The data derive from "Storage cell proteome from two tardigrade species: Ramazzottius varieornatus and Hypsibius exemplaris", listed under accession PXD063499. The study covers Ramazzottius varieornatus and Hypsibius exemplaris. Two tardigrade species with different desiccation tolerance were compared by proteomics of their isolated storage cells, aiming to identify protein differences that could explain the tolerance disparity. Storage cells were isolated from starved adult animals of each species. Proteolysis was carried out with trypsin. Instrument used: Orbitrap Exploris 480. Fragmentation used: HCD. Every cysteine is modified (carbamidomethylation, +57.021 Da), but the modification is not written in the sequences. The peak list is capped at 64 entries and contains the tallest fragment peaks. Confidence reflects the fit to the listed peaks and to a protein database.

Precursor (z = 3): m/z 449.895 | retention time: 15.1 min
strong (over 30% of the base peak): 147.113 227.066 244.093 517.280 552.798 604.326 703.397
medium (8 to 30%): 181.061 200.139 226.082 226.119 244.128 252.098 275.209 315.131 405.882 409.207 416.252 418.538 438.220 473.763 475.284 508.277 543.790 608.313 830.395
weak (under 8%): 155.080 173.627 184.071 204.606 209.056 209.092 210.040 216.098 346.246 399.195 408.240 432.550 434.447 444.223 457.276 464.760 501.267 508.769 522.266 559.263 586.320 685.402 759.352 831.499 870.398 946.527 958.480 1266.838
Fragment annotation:
147.113  y1
173.627  y3²⁺
200.139  internal AK
216.098  a2
226.082  b2-H2O
227.066  b2-NH3
244.093  b2
244.128  internal DK
275.209  y2
315.131  b3
346.246  y3
416.252  y7²⁺
444.223  precursor-NH3³⁺
457.276  y4-H2O
464.760  y8-H2O²⁺
473.763  y8²⁺
475.284  y4
508.277  y9-H2O²⁺
508.769  y9-NH3²⁺
517.280  y9²⁺
543.790  y10-H2O²⁺
552.798  y10²⁺
586.320  y5-H2O
604.326  y5
608.313  y11-NH3²⁺
703.397  y6
831.499  y7
946.527  y8
Candidates, best first:
#1 DQASDKVEEAKK - 99%
Explained intensity: 74% | Bond coverage: 10 of 11 | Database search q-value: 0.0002 | From protein: LEA2 (RvY_18279-1, A0A1D1WA76) | Residues: 301-312 | Order not shown by the fragments: D1-Q2